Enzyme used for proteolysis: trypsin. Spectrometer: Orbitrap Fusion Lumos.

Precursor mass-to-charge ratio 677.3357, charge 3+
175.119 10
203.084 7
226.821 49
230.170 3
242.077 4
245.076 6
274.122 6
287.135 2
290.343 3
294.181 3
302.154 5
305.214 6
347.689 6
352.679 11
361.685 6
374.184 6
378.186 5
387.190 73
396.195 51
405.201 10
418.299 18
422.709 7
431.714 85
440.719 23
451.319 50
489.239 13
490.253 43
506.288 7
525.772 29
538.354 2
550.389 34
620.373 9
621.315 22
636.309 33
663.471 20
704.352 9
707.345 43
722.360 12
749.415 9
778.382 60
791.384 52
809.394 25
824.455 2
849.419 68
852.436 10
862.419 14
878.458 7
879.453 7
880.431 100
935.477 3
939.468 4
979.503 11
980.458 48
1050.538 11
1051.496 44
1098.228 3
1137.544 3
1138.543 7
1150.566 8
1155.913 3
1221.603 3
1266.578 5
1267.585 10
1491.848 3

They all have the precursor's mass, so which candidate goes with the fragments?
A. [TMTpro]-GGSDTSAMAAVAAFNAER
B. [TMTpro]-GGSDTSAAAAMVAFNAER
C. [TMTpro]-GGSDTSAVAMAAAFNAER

The answer is C. Matches (b and y ions) = 12 for A, 11 for B and 17 for C.

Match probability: 99%
Labelled peaks: b7 880.431; y8 849.419; y7 778.382; b6-H2O 791.384; y9 980.458; y10 1051.496; y6 707.345; y5 636.309; b6 809.394; b4 621.315; b7-H2O 862.419; y4 489.239; b5 722.360; b9 1050.538; b8 979.503; y1 175.119; a7 852.436; b5-H2O 704.352; y11 1150.566; internal AM 203.084; b3 506.288; intact tag 305.214; internal AMA 274.122; internal VAM 302.154; y12 1221.603; y2-NH3 287.135